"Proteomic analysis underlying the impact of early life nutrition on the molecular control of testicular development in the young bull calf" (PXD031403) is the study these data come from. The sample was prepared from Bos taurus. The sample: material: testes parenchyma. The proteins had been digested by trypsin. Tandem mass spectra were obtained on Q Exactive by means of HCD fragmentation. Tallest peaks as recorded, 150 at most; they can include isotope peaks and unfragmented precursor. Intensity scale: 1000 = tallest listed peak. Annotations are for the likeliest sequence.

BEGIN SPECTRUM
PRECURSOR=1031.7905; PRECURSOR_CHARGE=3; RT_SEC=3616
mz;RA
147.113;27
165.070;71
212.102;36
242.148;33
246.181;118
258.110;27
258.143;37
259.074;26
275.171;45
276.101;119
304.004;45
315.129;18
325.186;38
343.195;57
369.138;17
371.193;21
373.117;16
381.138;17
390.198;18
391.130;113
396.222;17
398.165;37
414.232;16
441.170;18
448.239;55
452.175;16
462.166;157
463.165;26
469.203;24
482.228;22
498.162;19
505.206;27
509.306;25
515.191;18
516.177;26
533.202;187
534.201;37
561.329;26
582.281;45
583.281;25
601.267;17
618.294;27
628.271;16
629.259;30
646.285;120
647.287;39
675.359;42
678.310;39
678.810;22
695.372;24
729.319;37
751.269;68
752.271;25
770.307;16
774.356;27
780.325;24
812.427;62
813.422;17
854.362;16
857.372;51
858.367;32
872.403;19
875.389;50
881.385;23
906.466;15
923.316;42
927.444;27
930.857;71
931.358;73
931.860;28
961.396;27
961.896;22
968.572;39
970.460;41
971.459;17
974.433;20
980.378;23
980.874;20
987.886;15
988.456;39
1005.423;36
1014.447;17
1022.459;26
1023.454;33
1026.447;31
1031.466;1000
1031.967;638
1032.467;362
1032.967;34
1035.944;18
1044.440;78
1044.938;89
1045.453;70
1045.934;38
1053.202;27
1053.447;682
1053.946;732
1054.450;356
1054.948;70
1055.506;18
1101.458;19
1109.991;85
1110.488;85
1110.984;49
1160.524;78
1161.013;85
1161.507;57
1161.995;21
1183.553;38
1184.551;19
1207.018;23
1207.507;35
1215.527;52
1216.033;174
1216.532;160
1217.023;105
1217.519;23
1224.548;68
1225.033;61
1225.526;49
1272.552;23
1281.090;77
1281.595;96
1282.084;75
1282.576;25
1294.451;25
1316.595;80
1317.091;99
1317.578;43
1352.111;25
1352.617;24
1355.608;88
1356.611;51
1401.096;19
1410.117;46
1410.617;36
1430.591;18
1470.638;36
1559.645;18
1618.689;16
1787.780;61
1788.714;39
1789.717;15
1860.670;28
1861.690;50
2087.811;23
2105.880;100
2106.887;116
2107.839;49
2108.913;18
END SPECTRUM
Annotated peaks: 147.113 y1, 246.181 y2, 448.239 y4, 561.329 y5, 675.359 y6, 812.427 y7, 927.444 y8, 1055.506 y9, 1183.553 y10, 1355.608 y12, 678.310 y12^2+, 1470.638 y13, 881.385 y16^2+, 961.396 y17^2+, 2105.880 y19, 1053.447 y19^2+, 1109.991 y20^2+, 1160.524 y21^2+, 1224.548 y22^2+, 1281.090 y23^2+, 1316.595 y24^2+, 1352.111 y25^2+, 276.101 b2, 391.130 b3, 462.166 b4, 533.202 b5, 646.285 b6, 774.356 b7, 875.389 b8, 343.195 y3-18, 1044.440 y19-18^2+, 1101.458 y20-17^2+, 1215.527 y22-18^2+, 1216.033 y22-17^2+, 1272.552 y23-17^2+, 1401.096 y26-17^2+, 212.102 b2-64, 259.074 b2-17, 373.117 b3-18, 398.165 b4-64, 469.203 b5-64, 515.191 b5-18, 516.177 b5-17, 628.271 b6-18, 629.259 b6-17, 857.372 b8-18, 970.460 b9-18, 505.206 a5, 618.294 a6, 242.148 internal IQ, 258.110 internal DAA, 315.129 internal QDA, 371.193 internal DAAI, 414.232 internal AIQT, 463.165 b4 M+1, 534.201 b5 M+1, 647.287 b6 M+1, 678.810 y12^2+ M+1, 961.896 y17^2+ M+1, 971.459 b9-18 M+1, 1044.938 y19-18^2+ M+1, 1053.946 y19^2+ M+1, 1054.450 y19^2+ M+2, 1054.948 y19^2+ M+3, 1110.488 y20^2+ M+1, 1110.984 y20^2+ M+2, 1184.551 y10 M+1, 1216.532 y22-17^2+ M+1, 1281.595 y23^2+ M+1, 1317.091 y24^2+ M+1, 1352.617 y25^2+ M+1, 1356.611 y12 M+1, 2106.887 y19 M+1
Best candidate: M[+15.9949]QDAAIQTIPSC[+57.0215]GSFDGDQQDHNLSDVK - firm
Modifications: oxidation on M1 and carbamidomethylation on C12
Precursor error: +1.5 ppm
Matched intensity: 55%
Bond coverage: 21 of 27
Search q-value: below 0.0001
Protein match: Cordon-bleu WH2 repeat protein like 1 (COBLL1, A0A3Q1NNE9)
Measured neutral mass: 3092.350 Da